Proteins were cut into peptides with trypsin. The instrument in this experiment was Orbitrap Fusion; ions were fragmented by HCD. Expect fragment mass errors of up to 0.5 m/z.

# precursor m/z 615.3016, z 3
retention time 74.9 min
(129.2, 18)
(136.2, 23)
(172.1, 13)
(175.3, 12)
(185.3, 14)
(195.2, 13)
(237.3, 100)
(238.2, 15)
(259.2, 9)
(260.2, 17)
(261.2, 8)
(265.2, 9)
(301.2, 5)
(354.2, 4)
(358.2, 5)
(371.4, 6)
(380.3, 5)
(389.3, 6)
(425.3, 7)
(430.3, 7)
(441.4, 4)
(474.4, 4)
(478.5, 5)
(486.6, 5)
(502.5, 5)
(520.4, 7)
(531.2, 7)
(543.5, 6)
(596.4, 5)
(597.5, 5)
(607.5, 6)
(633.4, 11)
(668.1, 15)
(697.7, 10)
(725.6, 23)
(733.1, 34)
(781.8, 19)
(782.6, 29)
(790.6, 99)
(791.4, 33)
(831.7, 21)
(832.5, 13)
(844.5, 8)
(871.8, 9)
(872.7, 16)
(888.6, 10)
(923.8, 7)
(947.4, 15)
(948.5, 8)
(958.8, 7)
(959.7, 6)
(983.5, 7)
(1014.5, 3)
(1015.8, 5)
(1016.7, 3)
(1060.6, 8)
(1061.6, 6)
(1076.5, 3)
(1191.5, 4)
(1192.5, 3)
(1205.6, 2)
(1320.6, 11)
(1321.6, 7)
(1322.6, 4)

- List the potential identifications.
  * TYDAGRDGFIDLMELK [high]

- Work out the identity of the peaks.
  - y2, 260.2
- y3, 389.3
- y3++, 195.2
- y4, 520.4
- y5, 633.4
- y12++, 697.7
- y13++, 733.1
- y14++, 790.6
- y15++, 871.8
- b2, 265.2
- b3, 380.3
- b9, 983.5
- y1-H2O, 129.2
- y3-H2O, 371.4
- y7-NH3, 844.5
- a2, 237.3
- Y immonium, 136.2

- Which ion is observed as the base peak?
  The annotation at m/z 237.3 is a2, which stands for the first 2 residues (TY), charge 1+, minus CO.

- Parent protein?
  EF-hand domain-containing protein D1 (Efhd1, Q9D4J1), residues 102 to 117.

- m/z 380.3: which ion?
  At m/z 380.3 the ion is b3, which denotes the first 3 residues (TYD), charge 1+.